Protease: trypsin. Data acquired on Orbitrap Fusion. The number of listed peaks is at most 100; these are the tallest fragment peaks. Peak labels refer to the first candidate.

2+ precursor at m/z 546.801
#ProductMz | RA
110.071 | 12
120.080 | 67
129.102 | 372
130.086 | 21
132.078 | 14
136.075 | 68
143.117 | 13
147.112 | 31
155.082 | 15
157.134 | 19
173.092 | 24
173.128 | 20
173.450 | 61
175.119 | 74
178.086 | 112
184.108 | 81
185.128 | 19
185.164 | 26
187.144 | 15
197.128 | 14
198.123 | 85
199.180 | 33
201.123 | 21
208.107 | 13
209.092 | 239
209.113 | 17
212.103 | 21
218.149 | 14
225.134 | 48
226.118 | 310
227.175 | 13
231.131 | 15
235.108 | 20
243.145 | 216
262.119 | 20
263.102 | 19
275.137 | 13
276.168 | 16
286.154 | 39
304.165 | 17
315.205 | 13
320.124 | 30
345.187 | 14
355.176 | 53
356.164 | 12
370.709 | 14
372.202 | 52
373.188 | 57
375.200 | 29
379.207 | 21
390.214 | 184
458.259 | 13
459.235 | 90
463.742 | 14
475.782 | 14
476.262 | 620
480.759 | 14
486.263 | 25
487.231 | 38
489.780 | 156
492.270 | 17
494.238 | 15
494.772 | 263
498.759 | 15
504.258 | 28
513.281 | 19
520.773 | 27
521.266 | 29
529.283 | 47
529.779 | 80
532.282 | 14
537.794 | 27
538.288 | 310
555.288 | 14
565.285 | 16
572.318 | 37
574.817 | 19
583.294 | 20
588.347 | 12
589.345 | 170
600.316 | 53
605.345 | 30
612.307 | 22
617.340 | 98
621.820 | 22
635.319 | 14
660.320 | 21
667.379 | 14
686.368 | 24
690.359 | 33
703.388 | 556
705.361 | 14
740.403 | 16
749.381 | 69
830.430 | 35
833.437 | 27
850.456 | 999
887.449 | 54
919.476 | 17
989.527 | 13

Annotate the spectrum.
175.119 y1 +R, 379.207 y3 +GF, 476.262 y4 +P, 589.345 y5 +I, 703.388 y6 +N, 850.456 y7 +F, 489.780 y8++ +K, 243.145 b2 +NK, 390.214 b3 +F, 504.258 b4 +N, 617.340 b5 +I, 459.235 y4-NH3, 572.318 y5-NH3, 686.368 y6-NH3, 833.437 y7-NH3, 225.134 b2-H2O, 226.118 b2-NH3, 372.202 b3-H2O, 373.188 b3-NH3, 487.231 b4-NH3, 600.316 b5-NH3, 537.794 parent-H2O++, 538.288 parent-NH3++, 155.082 internal PG, 262.119 internal FN, 276.168 internal KF, 375.200 internal FNI, 120.080 immonium F

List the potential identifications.
1) NKFNIPGFR - 99%

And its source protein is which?
Trigger factor (tig, A0A3E2VFI7, Enterocloster citroniae), residues 37 to 45; it is shared, with other genes numbering 1.

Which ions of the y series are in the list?
y1, y3, y4, y5, y6, y7 and y8.